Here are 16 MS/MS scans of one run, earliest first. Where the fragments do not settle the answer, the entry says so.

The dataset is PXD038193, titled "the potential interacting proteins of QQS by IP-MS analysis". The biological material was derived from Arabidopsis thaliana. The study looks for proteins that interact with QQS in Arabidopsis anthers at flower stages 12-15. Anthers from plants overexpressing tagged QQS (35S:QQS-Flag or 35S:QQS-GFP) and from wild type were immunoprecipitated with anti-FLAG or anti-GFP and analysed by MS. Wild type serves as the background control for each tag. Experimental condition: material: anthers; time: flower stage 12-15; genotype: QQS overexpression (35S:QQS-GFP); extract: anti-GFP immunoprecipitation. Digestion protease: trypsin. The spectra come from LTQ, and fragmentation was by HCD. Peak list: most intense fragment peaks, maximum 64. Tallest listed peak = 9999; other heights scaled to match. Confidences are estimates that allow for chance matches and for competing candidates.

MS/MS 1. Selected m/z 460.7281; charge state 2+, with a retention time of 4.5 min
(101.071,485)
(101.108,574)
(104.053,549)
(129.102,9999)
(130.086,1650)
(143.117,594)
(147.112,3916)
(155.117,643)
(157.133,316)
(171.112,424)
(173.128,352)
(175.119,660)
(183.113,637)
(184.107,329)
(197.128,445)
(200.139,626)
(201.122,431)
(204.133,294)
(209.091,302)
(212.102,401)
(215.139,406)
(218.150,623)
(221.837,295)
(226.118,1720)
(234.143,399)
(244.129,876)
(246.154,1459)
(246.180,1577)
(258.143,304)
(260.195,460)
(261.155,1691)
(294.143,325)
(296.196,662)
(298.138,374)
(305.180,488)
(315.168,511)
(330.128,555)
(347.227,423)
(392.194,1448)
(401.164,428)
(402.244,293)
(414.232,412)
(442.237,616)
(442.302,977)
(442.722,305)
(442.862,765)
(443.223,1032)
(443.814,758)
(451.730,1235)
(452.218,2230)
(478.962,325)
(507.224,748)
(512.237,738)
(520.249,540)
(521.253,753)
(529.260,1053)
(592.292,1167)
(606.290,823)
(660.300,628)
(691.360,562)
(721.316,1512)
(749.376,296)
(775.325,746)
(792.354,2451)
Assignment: KADVDMNK
Estimated probability: 0.99
Modifications: none
Calculated monoisotopic mass: 919.4433 Da
Measured neutral mass: 919.442 Da
Assignments:
101.108	a1
104.053	imm M
129.102	y1-H2O
130.086	y1-NH3
147.112	y1
183.113	b2-NH3
200.139	b2
244.129	y2-NH3
261.155	y2
298.138	b3-NH3
315.168	b3
330.128	int DVD
392.194	y3
401.164	int ADVD
414.232	b4
452.218	precursor-NH3²⁺
507.224	y4
512.237	b5-NH3
529.260	b5
606.290	y5
660.300	b6
721.316	y6
775.325	y7-NH3
792.354	y7

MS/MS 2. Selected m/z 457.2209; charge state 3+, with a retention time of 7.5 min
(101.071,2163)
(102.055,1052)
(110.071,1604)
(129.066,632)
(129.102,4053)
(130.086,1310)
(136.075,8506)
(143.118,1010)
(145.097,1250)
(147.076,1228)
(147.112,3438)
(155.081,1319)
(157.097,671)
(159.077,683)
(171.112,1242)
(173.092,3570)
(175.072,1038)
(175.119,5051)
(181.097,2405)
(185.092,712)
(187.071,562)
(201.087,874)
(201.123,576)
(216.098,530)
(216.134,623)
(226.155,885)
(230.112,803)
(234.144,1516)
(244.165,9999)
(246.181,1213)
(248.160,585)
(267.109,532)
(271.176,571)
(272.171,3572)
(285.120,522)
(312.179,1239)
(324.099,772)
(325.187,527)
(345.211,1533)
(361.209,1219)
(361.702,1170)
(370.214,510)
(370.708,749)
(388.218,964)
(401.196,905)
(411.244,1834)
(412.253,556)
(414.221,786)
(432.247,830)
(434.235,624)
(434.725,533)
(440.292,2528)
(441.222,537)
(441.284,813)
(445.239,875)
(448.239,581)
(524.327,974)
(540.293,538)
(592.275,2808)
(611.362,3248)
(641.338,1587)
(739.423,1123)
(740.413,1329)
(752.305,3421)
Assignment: AEEHHQQYLSK
Estimated probability: 0.90
Modifications: none
Calculated monoisotopic mass: 1368.6422 Da
Measured neutral mass: 1368.641 Da
Assignments:
101.071	imm Q
102.055	imm E
110.071	imm H
129.102	y1-H2O
130.086	y1-NH3
136.075	imm Y
147.112	y1
173.092	a2
201.087	b2
216.134	y2-H2O
234.144	y2

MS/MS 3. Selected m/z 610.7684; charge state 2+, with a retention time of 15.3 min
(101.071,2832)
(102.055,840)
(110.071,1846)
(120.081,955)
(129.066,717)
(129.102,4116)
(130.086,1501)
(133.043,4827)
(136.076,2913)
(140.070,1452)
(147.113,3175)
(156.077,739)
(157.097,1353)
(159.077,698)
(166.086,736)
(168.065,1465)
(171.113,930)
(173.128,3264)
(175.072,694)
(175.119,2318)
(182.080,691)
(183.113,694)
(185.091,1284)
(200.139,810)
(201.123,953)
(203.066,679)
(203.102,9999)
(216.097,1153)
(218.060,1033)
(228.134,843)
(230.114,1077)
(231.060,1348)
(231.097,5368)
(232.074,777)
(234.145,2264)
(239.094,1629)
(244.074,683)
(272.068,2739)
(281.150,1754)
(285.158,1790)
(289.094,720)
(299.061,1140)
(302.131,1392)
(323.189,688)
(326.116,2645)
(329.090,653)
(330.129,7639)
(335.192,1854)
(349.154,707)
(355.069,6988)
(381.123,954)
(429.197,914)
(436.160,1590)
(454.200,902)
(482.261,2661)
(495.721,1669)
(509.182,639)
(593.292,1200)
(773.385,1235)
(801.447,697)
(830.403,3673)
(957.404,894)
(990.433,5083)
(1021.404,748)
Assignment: TEC[Carbamidomethyl]GYQFTSK
Estimated probability: 0.99
Modifications: carbamidomethylation on C3
Calculated monoisotopic mass: 1219.5179 Da
Measured neutral mass: 1219.522 Da
Assignments:
101.071	imm Q
102.055	imm E
120.081	imm F
129.102	y1-H2O
130.086	y1-NH3
133.043	imm C(cam)
136.076	imm Y
147.113	y1
203.102	a2
231.097	b2
234.145	y2
335.192	y3
381.123	int C[Carbamidomethyl]GY
482.261	y4
495.721	y8²⁺
509.182	int C[Carbamidomethyl]GYQ
593.292	y5-NH3
773.385	y6
830.403	y7
990.433	y8

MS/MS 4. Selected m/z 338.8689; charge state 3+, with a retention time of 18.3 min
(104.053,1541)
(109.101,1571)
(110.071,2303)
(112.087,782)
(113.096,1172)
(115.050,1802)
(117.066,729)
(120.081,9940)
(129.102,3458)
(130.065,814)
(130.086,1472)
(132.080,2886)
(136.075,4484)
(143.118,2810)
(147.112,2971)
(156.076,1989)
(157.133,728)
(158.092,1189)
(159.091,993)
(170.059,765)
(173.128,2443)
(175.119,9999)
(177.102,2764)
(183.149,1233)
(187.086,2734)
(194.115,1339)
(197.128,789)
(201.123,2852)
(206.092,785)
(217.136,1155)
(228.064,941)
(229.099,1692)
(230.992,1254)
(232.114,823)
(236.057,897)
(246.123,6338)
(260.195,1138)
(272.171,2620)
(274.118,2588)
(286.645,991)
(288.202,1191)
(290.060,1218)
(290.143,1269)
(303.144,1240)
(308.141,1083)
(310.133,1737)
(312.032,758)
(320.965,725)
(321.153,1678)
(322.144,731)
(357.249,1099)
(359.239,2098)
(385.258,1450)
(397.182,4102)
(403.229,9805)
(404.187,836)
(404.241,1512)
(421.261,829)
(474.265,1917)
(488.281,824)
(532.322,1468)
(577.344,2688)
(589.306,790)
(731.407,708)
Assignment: GLIDKDVVR
Estimated probability: 0.70
Close rivals: VEKIADALR (0.10)
Another sequence also explains some of the peaks.
Measured neutral mass: 1013.585 Da
Assignments under the best match:
112.087	imm R-NH3
143.118	a2
158.092	y1-NH3
175.119	y1
488.281	y4
731.407	y6

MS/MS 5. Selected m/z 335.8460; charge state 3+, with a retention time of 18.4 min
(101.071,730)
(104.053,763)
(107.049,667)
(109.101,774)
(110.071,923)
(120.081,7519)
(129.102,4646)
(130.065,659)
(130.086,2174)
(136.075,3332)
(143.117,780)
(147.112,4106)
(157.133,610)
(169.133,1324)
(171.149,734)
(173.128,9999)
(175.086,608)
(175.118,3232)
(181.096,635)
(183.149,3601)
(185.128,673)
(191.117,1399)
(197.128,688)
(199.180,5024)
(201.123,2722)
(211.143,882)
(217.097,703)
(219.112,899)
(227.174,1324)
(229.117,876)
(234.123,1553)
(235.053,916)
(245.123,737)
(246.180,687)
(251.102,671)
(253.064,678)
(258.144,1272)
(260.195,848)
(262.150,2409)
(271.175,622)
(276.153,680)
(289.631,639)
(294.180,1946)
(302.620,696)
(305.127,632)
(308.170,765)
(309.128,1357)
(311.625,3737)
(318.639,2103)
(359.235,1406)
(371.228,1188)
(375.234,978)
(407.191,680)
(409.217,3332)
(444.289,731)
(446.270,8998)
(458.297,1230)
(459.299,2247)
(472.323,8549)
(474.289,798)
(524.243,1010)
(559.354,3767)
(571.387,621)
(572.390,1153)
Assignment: KLELDMEK
Estimated probability: 0.90
Modifications: none
Calculated monoisotopic mass: 1004.5212 Da
Measured neutral mass: 1004.516 Da
Assignments:
104.053	imm M
129.102	y1-H2O
130.086	y1-NH3
147.112	y1
258.144	y2-H2O
276.153	y2
371.228	b3
407.191	y3

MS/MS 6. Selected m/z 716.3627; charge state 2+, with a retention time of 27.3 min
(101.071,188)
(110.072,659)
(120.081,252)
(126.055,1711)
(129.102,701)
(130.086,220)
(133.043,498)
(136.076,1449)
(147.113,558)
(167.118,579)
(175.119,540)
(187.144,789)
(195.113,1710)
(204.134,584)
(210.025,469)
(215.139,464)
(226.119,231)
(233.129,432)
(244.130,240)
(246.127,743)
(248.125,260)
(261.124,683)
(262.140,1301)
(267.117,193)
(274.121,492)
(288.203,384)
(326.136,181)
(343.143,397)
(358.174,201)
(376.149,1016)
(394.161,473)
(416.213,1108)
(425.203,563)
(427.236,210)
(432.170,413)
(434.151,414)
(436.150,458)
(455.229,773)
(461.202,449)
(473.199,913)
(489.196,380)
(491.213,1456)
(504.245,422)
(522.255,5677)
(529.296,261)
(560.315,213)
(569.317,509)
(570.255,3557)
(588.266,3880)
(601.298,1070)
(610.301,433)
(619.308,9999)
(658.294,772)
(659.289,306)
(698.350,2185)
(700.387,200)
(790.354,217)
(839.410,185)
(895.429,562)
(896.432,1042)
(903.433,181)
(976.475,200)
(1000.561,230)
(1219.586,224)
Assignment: MYHSSAIILPDGK
Estimated probability: 0.90
Modifications: none
Calculated monoisotopic mass: 1430.7228 Da
Measured neutral mass: 1430.711 Da
Assignments:
110.072	imm H
129.102	y1-H2O
130.086	y1-NH3
136.076	imm Y
147.113	y1
204.134	y2
267.117	a2
416.213	y4
432.170	b3
529.296	y5
560.315	y11-H2O²⁺
569.317	y11²⁺
790.354	b7
903.433	b8
1000.561	y10

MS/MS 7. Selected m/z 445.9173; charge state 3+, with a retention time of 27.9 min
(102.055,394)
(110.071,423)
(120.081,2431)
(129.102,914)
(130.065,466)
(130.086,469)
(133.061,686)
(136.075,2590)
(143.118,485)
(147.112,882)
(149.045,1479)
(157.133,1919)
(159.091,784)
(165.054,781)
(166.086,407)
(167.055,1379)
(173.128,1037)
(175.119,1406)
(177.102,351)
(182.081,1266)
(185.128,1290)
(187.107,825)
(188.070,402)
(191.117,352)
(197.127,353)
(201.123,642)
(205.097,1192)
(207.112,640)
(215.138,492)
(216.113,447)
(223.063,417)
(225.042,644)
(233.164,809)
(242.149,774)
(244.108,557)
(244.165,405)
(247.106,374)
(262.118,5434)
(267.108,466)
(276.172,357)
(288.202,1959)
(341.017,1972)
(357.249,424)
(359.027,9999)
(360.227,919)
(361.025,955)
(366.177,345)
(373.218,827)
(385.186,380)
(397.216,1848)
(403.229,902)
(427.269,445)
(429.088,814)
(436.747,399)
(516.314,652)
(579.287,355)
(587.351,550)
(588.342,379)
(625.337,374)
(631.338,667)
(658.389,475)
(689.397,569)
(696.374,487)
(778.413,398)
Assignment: QIHEAVAAIDLR
Estimated probability: 0.85
Modifications: none
Calculated monoisotopic mass: 1334.7306 Da
Measured neutral mass: 1334.730 Da
Assignments:
102.055	imm E
110.071	imm H
175.119	y1
242.149	b2
288.202	y2
403.229	y3
516.314	y4
579.287	b5
587.351	y5
658.389	y6

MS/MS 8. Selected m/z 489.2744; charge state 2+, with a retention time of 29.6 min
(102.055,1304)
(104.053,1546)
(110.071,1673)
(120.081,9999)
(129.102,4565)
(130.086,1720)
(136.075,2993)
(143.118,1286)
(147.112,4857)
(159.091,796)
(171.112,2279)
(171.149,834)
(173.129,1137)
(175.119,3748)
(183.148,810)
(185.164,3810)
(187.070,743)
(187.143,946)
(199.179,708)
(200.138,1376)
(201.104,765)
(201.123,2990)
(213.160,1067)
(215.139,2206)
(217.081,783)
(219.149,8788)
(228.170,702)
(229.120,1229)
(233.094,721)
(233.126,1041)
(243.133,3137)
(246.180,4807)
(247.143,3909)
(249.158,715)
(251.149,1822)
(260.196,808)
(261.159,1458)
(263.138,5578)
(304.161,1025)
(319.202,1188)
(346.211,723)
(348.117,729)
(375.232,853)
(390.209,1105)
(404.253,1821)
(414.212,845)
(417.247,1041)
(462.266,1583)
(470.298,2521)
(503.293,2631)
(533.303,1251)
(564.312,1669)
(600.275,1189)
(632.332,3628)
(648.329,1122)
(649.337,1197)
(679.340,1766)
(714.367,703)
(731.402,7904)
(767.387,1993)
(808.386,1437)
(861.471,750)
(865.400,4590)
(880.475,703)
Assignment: FVVELTNR
Estimated probability: 0.99
Modifications: none
Calculated monoisotopic mass: 976.5342 Da
Measured neutral mass: 976.534 Da
Assignments:
102.055	imm E
120.081	imm F
175.119	y1
219.149	a2
247.143	b2
346.211	b3
390.209	y3
503.293	y4
632.332	y5
714.367	y6-NH3
731.402	y6
Another precursor seems to contribute: LHYADLTDASSLR/3 at m/z 487.92, with b2 251.149, y3 375.232, b3 414.212, y4 462.266, y5 533.303, b5 600.275, y6 648.329

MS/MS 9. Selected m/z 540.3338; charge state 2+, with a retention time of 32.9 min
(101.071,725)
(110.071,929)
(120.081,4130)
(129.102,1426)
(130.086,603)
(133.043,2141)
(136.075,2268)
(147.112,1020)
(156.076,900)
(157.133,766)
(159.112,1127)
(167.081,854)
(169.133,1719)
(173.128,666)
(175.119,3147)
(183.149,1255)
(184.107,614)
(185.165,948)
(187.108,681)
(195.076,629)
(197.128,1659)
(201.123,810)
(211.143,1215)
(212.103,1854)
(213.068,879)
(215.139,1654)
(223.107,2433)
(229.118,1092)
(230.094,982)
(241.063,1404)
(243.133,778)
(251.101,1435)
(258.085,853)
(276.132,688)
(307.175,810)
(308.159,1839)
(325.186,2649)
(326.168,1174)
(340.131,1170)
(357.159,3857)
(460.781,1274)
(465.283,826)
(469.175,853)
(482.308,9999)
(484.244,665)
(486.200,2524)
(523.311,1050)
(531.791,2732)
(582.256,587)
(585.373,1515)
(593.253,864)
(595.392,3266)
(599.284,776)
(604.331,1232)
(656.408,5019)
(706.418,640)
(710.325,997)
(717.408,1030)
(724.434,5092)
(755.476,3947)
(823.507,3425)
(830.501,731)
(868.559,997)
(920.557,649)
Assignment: NPLVATPVLR
Estimated probability: 0.99
Modifications: none
Calculated monoisotopic mass: 1078.6499 Da
Measured neutral mass: 1078.653 Da
Assignments:
175.119	y1
184.107	a2
195.076	b2-NH3
212.103	b2
307.175	b3-H2O
308.159	b3-NH3
325.186	b3
585.373	y5
656.408	y6
755.476	y7
868.559	y8

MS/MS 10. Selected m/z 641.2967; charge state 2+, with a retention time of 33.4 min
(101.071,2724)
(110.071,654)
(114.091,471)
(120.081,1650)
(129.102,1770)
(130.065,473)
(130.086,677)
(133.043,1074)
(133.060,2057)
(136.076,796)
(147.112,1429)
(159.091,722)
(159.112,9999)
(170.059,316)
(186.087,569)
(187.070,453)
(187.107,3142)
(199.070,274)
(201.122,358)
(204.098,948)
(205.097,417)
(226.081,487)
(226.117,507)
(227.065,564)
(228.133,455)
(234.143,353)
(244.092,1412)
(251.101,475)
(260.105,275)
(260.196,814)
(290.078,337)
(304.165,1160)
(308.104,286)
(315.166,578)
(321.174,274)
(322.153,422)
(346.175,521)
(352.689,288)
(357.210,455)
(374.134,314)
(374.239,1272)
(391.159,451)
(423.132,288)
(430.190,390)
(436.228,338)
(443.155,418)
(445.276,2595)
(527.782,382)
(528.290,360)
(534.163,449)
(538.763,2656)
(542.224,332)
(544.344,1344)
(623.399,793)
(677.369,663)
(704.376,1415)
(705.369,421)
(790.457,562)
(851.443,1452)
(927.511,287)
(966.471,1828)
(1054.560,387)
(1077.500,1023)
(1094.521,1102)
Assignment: SDC[Carbamidomethyl]EIQLFNR
Estimated probability: 0.90
Modifications: carbamidomethylation on C3
Calculated monoisotopic mass: 1280.5819 Da
Measured neutral mass: 1280.579 Da
Assignments:
101.071	imm Q
120.081	imm F
133.043	imm C(cam)
436.228	y3
677.369	y5
790.457	y6

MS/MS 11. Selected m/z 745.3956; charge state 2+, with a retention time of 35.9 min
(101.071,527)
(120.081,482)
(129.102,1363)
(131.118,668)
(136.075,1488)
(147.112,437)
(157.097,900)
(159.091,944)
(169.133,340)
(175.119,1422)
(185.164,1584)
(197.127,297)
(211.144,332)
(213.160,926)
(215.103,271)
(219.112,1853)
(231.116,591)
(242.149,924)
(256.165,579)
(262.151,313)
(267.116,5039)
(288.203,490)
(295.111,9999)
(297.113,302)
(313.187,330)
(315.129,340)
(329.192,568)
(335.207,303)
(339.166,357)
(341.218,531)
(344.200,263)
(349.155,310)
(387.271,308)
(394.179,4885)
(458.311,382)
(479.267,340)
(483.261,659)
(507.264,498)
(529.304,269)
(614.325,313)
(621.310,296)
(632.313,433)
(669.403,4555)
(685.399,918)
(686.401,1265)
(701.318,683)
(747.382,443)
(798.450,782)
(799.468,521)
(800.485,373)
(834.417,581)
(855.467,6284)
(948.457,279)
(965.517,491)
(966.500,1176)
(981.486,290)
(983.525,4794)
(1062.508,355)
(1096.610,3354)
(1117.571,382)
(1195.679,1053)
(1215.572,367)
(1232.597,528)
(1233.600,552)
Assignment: YMVIQGEPNAVIR
Estimated probability: 0.99
Modifications: none
Calculated monoisotopic mass: 1488.7759 Da
Measured neutral mass: 1488.777 Da
Assignments:
101.071	imm Q
136.075	imm Y
175.119	y1
185.164	int VI-CO
213.160	int VI
231.116	int MV
242.149	int IQ
267.116	a2
288.203	y2
295.111	b2
315.129	int QGE
335.207	y6²⁺
341.218	int VIQ
344.200	int MVI
387.271	y3
394.179	b3
458.311	y4
479.267	a4
483.261	y9-H2O²⁺
507.264	b4
669.403	y6
798.450	y7
855.467	y8
965.517	y9-H2O
966.500	y9-NH3
983.525	y9
1096.610	y10
1195.679	y11

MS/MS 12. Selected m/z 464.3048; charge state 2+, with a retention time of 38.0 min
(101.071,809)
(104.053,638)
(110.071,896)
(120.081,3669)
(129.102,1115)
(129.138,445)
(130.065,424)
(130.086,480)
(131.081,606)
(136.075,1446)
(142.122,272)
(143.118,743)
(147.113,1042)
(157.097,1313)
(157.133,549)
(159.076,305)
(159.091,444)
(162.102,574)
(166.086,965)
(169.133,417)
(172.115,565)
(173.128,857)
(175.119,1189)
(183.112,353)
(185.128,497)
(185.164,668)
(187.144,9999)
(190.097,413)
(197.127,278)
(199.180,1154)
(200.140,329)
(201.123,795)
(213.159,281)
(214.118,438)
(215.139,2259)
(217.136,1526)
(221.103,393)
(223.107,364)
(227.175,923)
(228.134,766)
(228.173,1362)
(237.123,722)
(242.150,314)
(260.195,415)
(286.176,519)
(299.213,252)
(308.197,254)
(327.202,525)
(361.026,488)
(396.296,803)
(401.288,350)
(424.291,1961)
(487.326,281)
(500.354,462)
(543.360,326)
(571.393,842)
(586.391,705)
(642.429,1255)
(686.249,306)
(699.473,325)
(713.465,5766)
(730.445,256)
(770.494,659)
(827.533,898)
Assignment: TIAAAVLLR
Estimated probability: 0.99
Modifications: none
Calculated monoisotopic mass: 926.5913 Da
Measured neutral mass: 926.595 Da
Assignments:
175.119	y1
187.144	a2
197.127	b2-H2O
214.118	int AAA
215.139	b2
242.150	int AAV
286.176	b3
327.202	int IAAA
401.288	y3
500.354	y4
571.393	y5
642.429	y6
713.465	y7

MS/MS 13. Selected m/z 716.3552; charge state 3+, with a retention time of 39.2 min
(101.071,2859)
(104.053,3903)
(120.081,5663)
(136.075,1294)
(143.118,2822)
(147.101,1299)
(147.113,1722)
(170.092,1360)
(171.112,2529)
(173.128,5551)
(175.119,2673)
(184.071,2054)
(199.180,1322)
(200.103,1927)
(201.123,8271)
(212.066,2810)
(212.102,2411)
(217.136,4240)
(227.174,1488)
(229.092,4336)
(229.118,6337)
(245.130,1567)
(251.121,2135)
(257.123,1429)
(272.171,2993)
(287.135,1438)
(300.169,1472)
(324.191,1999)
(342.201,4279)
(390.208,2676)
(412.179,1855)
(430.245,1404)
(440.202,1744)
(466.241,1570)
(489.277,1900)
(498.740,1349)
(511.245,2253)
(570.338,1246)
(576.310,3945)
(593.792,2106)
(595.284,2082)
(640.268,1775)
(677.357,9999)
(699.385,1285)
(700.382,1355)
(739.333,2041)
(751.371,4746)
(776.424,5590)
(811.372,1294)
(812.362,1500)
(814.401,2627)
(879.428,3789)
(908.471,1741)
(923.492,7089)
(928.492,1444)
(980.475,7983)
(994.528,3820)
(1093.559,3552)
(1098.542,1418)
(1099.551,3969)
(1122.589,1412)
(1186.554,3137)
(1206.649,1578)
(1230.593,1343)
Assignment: NNPNAEVSAQQAFVTSVTNR
Estimated probability: 0.99
Modifications: none
Calculated monoisotopic mass: 2146.0403 Da
Measured neutral mass: 2146.044 Da
Assignments:
101.071	imm Q
120.081	imm F
175.119	y1
212.066	b2-NH3
229.092	b2
287.135	int SAQ
390.208	y3
412.179	int PNAE
489.277	y4
576.310	y5
640.268	b6
677.357	y6
739.333	b7
776.424	y7
923.492	y8
994.528	y9
1122.589	y10

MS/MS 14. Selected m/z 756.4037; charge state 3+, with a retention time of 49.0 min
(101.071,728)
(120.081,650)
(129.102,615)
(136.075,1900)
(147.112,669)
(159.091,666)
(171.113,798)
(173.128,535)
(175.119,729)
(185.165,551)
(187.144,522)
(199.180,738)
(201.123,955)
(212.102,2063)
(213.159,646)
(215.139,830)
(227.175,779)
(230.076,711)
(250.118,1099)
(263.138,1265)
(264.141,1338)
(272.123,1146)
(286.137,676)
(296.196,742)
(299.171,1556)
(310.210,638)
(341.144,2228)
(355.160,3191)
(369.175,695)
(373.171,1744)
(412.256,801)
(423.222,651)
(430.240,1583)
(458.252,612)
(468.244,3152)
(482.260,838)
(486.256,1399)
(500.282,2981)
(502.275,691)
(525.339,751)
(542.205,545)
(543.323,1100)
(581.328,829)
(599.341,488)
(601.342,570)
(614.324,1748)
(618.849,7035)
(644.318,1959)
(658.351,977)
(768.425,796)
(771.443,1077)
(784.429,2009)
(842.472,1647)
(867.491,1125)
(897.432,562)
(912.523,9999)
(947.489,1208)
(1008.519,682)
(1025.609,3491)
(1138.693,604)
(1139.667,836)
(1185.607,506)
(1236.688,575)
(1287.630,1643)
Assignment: VAQLLADGVIPNEYGINPQQK
Estimated probability: 0.99
Modifications: none
Calculated monoisotopic mass: 2266.1957 Da
Measured neutral mass: 2266.189 Da
Assignments:
101.071	imm Q
129.102	y1-H2O
136.075	imm Y
147.112	y1
171.113	b2
299.171	b3
310.210	int VIP
341.144	int PNE
412.256	b4
500.282	y4
525.339	b5
614.324	y5
644.318	y11²⁺
768.425	b8
784.429	y7
867.491	b9
947.489	y8
1287.630	y11
Another precursor seems to contribute: GDVTILPTLVVNNR/2 at m/z 755.93, with y1 175.119, b3 272.123, b4 373.171, b5 486.256, y4 502.275, b6 599.341, y5 601.342, y8 912.523, y9 1025.609, y10 1138.693

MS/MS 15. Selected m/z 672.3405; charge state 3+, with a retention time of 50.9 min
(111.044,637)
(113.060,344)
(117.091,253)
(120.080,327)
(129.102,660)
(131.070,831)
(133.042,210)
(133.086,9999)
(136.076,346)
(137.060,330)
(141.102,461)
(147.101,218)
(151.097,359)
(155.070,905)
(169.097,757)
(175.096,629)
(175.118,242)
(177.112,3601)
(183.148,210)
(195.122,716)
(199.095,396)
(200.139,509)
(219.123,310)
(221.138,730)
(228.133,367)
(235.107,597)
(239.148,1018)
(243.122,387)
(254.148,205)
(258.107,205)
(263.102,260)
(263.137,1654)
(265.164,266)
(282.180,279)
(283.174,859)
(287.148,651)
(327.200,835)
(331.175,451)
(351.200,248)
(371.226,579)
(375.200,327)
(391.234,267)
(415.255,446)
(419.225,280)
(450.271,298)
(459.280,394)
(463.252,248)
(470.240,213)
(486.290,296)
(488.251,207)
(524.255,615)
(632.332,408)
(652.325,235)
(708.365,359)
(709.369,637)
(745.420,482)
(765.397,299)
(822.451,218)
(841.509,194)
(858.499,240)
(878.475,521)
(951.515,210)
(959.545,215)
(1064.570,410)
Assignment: VGAEVVEC[Carbamidomethyl]AC[Carbamidomethyl]VIELPELK
Estimated probability: 0.60
Measured neutral mass: 2014.000 Da
Assignments:
129.102	a2
133.042	imm C(cam)
195.122	y3²⁺
200.139	a3
228.133	b3
371.226	y3-H2O
486.290	y4
841.509	y7

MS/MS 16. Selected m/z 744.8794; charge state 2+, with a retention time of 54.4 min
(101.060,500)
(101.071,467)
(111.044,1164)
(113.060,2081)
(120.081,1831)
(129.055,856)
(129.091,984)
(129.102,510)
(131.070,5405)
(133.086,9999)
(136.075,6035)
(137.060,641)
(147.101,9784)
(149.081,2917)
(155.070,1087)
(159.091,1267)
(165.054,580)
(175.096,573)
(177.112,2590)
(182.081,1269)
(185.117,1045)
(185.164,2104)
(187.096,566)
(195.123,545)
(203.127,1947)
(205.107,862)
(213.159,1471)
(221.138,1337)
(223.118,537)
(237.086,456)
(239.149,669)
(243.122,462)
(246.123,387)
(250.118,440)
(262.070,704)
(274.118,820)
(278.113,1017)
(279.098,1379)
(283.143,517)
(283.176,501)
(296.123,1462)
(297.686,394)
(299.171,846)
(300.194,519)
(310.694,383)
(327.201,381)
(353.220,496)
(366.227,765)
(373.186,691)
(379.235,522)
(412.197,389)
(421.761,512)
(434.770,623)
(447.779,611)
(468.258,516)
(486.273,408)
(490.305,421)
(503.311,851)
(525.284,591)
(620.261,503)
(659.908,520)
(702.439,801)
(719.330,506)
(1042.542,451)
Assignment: VISWVGLQFYNY
Estimated probability: 0.90
Modifications: none
Calculated monoisotopic mass: 1487.7449 Da
Measured neutral mass: 1487.744 Da
Assignments:
101.071	imm Q
120.081	imm F
136.075	imm Y
159.091	imm W
182.081	y1
185.164	a2
213.159	b2
278.113	y2-H2O
279.098	y2-NH3
296.123	y2
299.171	int GLQ
300.194	b3
373.186	int SWV
468.258	b4-H2O
486.273	b4